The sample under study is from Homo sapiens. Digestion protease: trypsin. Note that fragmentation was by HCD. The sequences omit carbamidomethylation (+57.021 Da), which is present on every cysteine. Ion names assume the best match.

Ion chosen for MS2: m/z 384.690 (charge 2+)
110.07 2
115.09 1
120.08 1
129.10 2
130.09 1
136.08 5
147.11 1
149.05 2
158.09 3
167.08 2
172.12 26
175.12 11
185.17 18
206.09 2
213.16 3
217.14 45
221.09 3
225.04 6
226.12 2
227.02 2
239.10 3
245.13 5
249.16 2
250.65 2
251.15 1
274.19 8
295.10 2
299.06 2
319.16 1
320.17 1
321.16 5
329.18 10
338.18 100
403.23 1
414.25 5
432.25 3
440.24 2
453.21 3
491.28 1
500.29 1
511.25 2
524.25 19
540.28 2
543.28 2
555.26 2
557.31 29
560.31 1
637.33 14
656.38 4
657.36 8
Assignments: 175.12 [y1 +R] | 338.18 [y2 +Y] | 453.21 [y3 +D] | 524.25 [y4 +A] | 637.33 [y5 +L] | 245.13 [b2 +ML] | 158.09 [y1-NH3] | 320.17 [y2-H2O] | 321.16 [y2-NH3] | 217.14 [a2] | 136.08 [imm Y]
Suggested sequence: MLADYR
Match probability: 99%
Molecular formula: C33H53N9O10S
Monoisotopic mass: 767.3636 Da
From protein: 1-phosphatidylinositol 3-phosphate 5-kinase (PIKFYVE, Q9Y2I7)
Taxon: Homo sapiens
Residues whose order the peaks leave open: none